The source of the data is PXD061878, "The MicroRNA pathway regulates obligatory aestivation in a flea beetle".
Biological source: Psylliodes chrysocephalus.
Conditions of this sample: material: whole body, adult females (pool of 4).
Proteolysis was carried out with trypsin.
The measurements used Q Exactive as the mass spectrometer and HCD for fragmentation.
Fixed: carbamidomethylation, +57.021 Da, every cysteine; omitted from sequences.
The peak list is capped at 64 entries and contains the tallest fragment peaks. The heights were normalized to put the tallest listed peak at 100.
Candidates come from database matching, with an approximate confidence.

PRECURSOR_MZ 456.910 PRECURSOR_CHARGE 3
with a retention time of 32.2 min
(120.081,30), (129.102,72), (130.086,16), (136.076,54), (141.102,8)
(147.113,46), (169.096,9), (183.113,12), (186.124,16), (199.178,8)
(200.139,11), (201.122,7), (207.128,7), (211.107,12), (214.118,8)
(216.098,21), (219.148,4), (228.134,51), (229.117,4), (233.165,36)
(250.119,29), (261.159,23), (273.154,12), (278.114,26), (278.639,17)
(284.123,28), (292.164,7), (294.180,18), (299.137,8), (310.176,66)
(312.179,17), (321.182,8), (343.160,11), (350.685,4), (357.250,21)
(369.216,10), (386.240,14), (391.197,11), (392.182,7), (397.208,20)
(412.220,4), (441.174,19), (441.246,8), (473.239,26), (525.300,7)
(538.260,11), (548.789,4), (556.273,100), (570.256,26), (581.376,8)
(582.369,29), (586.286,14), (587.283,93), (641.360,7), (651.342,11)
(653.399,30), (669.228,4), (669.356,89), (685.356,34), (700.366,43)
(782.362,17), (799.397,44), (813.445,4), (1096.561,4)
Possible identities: {"SGKPADLLNYYK": 0.99}
Elemental formula: C63H97N15O19; Calculated mass: 1367.7085 Da; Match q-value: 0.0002; Neutral mass: 1367.708 Da; Order taken from the database: S1-K3, P4-A5
Ions assigned:
b6	556.273
y4	587.283
b7	669.356
y1-H2O	129.102
y2	310.176
imm Y	136.076
int(LN)	228.134
y1	147.113
y5	700.366
int(NY-CO)	250.119
int(PAD)	284.123
int(NY)	278.114
y4-NH3	570.256
y3	473.239
int(PADL)	397.208
int(NYY)	441.174
b6 2+	278.639
int(GK)	186.124
y1-NH3	130.086
b3	273.154
b7-H2O	651.342
int(LNY)	391.197
int(LN-CO)	200.139
b6-H2O	538.260
int(PA)	169.096
int(PA-CO)	141.102
b5	441.246
y2-H2O	292.164
int(DL-CO)	201.122
a7	641.360
int(KPAD)	412.220
y6	813.445
y9	1096.561
int(DL)	229.117
y5 2+	350.685
y9 2+	548.789